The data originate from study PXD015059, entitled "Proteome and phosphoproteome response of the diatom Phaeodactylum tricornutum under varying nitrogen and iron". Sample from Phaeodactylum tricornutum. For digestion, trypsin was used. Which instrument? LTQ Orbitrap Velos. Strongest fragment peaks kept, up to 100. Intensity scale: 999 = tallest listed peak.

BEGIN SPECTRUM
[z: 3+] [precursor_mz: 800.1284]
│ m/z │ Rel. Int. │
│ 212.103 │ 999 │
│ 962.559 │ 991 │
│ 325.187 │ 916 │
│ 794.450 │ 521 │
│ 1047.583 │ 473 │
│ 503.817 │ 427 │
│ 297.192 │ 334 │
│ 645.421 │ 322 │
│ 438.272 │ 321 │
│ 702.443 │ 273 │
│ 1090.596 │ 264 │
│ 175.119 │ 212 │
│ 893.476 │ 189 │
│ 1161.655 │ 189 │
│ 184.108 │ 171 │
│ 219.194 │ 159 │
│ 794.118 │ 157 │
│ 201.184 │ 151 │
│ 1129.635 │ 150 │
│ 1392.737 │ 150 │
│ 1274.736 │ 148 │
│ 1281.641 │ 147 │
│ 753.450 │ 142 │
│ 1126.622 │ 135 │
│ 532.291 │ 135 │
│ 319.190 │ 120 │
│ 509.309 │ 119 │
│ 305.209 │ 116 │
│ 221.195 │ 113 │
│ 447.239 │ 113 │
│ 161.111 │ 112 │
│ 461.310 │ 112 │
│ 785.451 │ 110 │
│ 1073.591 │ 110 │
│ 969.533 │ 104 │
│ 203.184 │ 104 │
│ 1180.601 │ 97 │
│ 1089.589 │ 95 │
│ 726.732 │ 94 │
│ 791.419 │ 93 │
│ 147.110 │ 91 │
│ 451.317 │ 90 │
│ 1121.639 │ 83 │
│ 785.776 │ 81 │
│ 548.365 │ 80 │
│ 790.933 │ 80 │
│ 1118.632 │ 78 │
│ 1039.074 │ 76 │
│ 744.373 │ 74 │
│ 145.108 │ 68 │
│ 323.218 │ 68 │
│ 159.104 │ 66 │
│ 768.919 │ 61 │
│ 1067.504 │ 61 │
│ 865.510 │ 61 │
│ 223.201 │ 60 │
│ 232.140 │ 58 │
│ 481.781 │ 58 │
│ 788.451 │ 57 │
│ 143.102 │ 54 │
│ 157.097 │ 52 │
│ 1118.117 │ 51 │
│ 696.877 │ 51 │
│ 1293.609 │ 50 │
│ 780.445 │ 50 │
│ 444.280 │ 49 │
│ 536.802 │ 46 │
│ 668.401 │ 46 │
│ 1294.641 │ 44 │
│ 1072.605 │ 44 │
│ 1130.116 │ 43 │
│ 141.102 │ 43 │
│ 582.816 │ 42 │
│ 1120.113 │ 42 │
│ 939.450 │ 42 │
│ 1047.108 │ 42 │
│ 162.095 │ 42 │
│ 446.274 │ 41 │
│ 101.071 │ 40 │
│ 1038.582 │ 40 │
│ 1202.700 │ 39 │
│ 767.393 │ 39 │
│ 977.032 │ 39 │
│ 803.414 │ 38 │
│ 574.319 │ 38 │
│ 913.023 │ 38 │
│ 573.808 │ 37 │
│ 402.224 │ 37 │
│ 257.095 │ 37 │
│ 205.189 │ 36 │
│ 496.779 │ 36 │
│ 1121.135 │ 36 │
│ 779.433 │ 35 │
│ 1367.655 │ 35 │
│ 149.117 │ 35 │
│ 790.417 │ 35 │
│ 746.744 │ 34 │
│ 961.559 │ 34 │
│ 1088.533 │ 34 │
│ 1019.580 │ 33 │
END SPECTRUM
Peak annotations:
imm Q	101.071
y1	175.119
y2	232.140
y4	446.274
b5^2+	447.239
b1	461.310
b6^2+	496.779
y6^2+	503.817
b7^2+	532.291
b8-H2O^2+	573.808
b8^2+	582.816
y9^2+	668.401
b10^2+	696.877
y11^2+	753.450
p-H2O^3+	794.118
p-NH3^3+	794.450
b5	893.476
b11^2+	913.023
y15^2+	969.533
y7	1121.639
b10	1392.737
Suggested sequence: (+304.21)-RPGYDVATLDK(+304.21)QTLGR (confidence 0.99)
Modifications: an iTRAQ 8-plex tag on the N-terminus and an iTRAQ 8-plex tag on K11 | Molecular formula: C91[13C]14H176N30[15N]2O31 | Monoisotopic mass: 2397.3590 Da | Precursor error: +1.8 ppm | Protein: phosphoserine transaminase (PTTT1_LOCUS269, A0A8J9WZU8) | Organism: Phaeodactylum tricornutum | Residues the ladder does not order: P2-D5, T13-L14